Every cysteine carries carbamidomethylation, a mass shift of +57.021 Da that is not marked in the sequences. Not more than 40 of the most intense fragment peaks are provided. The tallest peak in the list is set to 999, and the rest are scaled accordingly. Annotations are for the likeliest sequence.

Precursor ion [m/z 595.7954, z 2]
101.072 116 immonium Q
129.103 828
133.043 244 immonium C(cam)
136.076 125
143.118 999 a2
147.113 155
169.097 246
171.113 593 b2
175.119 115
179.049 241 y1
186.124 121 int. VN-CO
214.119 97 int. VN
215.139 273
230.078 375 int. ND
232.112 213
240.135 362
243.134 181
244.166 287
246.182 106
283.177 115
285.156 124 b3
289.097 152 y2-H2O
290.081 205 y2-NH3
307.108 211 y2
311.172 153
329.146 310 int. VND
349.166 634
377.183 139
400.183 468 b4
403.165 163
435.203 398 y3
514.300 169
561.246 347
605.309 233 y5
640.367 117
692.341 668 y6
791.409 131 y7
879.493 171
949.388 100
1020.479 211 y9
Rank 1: AVNDVSGLKQC - near certain
Monoisotopic mass: 1189.5761 Da; Matched intensity: 54%; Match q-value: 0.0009; Organism: Mus musculus

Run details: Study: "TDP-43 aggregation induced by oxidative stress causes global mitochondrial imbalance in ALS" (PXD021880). The sample analysed here came from Mus musculus. Proteolysis was carried out with trypsin. The mass spectrometer used for acquisition was Q Exactive HF. Fragments with a clear isotope pattern were recalculated as singly charged ions.